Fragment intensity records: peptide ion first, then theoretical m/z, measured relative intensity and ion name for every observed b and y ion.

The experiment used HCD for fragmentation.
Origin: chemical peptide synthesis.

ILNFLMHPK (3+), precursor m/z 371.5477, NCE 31
147.1128;0.11 [y1+],
191.1159;0.02 [y3++],
227.1754;0.26 [b2+],
244.1656;1.00 [y2+],
256.6361;0.01 [y4++],
313.1782;0.02 [y5++],
341.2183;0.22 [b3+],
381.2245;0.29 [y3+],
386.7124;0.14 [y6++],
443.7338;0.21 [y7++],
488.2867;0.07 [b4+],
500.2758;0.20 [y8++],
512.2650;0.76 [y4+],
601.3708;0.01 [b5+],
625.3490;0.85 [y5+],
772.4174;0.55 [y6+],
886.4604;0.21 [y7+]

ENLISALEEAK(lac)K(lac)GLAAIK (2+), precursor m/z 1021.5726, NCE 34
147.1128;0.25 [y1+],
244.0928;1.00 [b2+],
260.1969;0.14 [y2+],
331.2340;0.16 [y3+],
357.1768;0.73 [b3+],
402.2711;0.25 [y4+],
470.2609;0.09 [b4+],
515.3552;0.08 [y5+],
557.2930;0.03 [b5+],
572.3766;0.48 [y6+],
628.3301;0.08 [b6+],
741.4141;0.03 [b7+],
772.4927;0.29 [y7+],
972.6088;0.20 [y8+],
999.4993;0.02 [b9+],
1043.6459;0.21 [y9+],
1172.6885;0.24 [y10+],
1270.6525;0.02 [b11+],
1301.7311;0.34 [y11+],
1414.8152;0.26 [y12+],
1485.8523;0.13 [y13+],
1572.8843;0.43 [y14+],
1685.9684;0.07 [y15+]

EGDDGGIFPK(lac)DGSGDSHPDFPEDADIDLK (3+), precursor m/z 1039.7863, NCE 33
147.1128;0.25 [y1+],
187.0713;0.07 [b2+],
260.1969;0.57 [y2+],
302.0983;0.12 [b3+],
375.2238;0.34 [y3+],
417.1252;0.08 [b4+],
474.1467;0.03 [b5+],
488.3079;0.34 [y4+],
508.2508;0.17 [y9++],
531.1682;0.21 [b6+],
603.3348;0.13 [y5+],
644.2522;0.14 [b7+],
674.3719;0.38 [y6+],
789.3989;0.10 [y7+],
791.3206;0.10 [b8+],
799.8703;0.04 [y14++],
872.3583;0.03 [b17++],
918.4415;0.04 [y8+],
920.8846;0.14 [b18++],
957.9213;0.28 [y18++],
1015.4942;0.48 [y9+],
1100.4587;0.22 [b21++],
1162.5626;0.40 [y10+],
1164.0192;1.00 [y21++],
1237.5533;0.45 [y22++],
1277.5896;0.08 [y11+],
1322.6061;0.03 [y24++],
1374.6423;0.98 [y12+],
1598.7333;0.12 [y14+],
1840.7621;0.05 [b18+],
1914.8352;0.08 [y18+]